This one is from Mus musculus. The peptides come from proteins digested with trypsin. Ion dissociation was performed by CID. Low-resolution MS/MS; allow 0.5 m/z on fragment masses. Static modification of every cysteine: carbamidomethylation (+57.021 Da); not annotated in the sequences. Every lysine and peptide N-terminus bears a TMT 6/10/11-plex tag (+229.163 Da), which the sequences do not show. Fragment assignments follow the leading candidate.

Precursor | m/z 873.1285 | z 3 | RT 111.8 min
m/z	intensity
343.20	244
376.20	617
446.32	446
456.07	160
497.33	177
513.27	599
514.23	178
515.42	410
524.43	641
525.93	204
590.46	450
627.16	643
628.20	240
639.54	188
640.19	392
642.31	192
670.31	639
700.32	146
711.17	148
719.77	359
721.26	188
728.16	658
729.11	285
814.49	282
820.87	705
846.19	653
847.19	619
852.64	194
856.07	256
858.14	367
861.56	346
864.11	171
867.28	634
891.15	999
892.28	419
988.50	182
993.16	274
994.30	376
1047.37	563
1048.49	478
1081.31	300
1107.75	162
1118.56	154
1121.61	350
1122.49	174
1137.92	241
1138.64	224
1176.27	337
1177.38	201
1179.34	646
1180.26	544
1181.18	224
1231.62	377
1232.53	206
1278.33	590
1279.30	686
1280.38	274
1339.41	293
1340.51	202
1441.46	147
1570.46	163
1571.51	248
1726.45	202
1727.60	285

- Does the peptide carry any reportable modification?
  No, none to report.

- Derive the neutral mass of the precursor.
  2616.364 Da; that is (m/z − 1.00728) times 3.

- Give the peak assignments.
  376.20: y(1); 627.16: y(3); 728.16: y(4); 891.15: y(5); 446.32: y(5)++; 1047.37: y(7); 1176.27: y(8); 1339.41: y(9); 670.31: y(9)++; 719.77: y(10)++; 988.50: y(15)++; 1081.31: y(17)++; 1137.92: y(18)++; 343.20: b(1); 456.07: b(2); 642.31: b(4); 846.19: b(6); 993.16: b(7); 497.33: b(7)++; 1179.34: b(9); 590.46: b(9)++; 1278.33: b(10); 639.54: b(10)++; 1441.46: b(11); 1570.46: b(12); 814.49: b(13)++; 1726.45: b(14); 864.11: b(14)++; 1121.61: b(18)++; 513.27: y(2) or b(3); 721.26: b(11)++ or y(17)+++; 867.28: precursor-H2O+++; 628.20: y(3) M+1; 729.11: y(4) M+1; 892.28: y(5) M+1; 1048.49: y(7) M+1; 1177.38: y(8) M+1; 1180.26: b(9) M+1; 1340.51: y(9) M+1

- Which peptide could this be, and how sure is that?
  #1 ILGEGFFGEVYEGVYTNHK 99%

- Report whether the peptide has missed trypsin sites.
  No site was missed.